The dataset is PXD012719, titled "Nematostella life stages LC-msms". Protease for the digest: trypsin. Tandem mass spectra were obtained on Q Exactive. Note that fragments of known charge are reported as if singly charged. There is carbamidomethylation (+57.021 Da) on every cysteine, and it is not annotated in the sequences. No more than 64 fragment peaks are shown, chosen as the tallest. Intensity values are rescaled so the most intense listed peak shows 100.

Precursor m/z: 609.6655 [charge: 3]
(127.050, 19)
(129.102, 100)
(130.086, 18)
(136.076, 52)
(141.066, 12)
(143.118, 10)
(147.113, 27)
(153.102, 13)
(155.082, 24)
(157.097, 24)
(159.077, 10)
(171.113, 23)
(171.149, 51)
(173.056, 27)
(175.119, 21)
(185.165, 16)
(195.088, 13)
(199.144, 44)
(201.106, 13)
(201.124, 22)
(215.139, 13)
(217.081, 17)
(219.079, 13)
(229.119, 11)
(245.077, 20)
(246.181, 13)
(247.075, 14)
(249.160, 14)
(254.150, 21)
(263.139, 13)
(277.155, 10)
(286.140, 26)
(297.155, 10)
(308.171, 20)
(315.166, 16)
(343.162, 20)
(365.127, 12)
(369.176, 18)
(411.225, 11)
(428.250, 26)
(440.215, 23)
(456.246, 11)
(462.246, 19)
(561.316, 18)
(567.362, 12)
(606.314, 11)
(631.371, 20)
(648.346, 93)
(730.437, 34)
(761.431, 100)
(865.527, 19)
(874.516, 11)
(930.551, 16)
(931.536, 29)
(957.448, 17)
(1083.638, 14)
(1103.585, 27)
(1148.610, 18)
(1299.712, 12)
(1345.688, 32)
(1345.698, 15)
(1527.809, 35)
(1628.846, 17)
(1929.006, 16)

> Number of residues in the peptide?
Length: 17 residues.

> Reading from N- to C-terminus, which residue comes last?
K (lysine).

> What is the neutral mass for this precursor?
Neutral mass: 1825.975 Da; formula: (m/z − 1.00728) × 3.

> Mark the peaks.
m/z 147.113: y1 +K
m/z 246.181: y2 +V
m/z 567.362: y5 +HAI
m/z 865.527: y8 +GQI
m/z 1083.638: y10 +FA
m/z 1299.712: y12 +SE
m/z 1527.809: y14 +PM
m/z 1628.846: y15 +T
m/z 199.144: b2 +VV
m/z 129.102: y1-H2O
m/z 130.086: y1-NH3
m/z 171.149: a2

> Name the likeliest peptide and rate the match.
VVTPMSEFAGQIHAIVK
Estimated confidence: near certain, 99%

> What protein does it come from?
Vitellogenin (NEMVEDRAFT_v1g205229, A7S177), residues 318 to 334.